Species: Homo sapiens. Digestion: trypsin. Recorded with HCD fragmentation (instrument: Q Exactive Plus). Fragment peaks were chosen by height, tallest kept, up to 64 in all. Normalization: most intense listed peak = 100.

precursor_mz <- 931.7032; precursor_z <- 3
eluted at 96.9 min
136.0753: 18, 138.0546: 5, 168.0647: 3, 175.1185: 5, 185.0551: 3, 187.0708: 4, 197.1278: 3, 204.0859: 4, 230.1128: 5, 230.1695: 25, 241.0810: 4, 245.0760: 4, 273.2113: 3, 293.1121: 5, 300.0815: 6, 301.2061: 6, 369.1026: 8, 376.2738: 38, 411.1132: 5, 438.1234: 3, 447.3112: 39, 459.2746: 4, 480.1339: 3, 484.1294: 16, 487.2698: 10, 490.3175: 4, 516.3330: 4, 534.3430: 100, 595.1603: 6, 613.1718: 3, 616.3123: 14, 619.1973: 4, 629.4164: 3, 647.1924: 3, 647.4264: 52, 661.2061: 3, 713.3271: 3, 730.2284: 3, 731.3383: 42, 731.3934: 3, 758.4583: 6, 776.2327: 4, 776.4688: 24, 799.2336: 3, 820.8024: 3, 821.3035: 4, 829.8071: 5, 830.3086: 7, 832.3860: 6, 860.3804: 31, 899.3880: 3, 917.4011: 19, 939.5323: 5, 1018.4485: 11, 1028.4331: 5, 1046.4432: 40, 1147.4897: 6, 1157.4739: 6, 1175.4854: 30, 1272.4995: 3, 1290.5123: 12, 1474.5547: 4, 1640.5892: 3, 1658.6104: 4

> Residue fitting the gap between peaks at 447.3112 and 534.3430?
That is a gap of 87.0318, so it matches serine (S) (residue mass 87.0320).

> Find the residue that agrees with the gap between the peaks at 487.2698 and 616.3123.
Delta = 129.0425; match: glutamate (E) (residue mass 129.0426).

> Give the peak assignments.
376.2738	y1
447.3112	y2
534.3430	y3
647.4264	y4
776.4688	y5
939.5323	y6
301.2061	b1
487.2698	b3
616.3123	b4
731.3383	b5
860.3804	b6
917.4011	b7
1046.4432	b8
1175.4854	b9
1290.5123	b10
516.3330	y3-H2O
629.4164	y4-H2O
758.4583	y5-H2O
713.3271	b5-H2O
899.3880	b7-H2O
1028.4331	b8-H2O
1157.4739	b9-H2O
1272.4995	b10-H2O
1474.5547	b12-H3PO4
273.2113	a1
459.2746	a3
832.3860	a6
1018.4485	a8
1147.4897	a9
187.0708	int GE
245.0760	int ED
293.1121	int YE
136.0753	imm. Y
230.1695	tag ion

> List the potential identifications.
{"(tmt)-AGEEDEGEEDS(ph)DS(ph)DYEISAK(tmt)": "98%"}

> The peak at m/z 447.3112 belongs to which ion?
m/z 447.3112 is assigned as y2, that is, the last 2 residues (AK), charge 1+.

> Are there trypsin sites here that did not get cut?
There are none.

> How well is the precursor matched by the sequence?
The calculated m/z equals 931.7033; accordingly, the error equals -0.1 ppm.

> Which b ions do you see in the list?
b1, b3, b4, b5, b6, b7, b8, b9 and b10.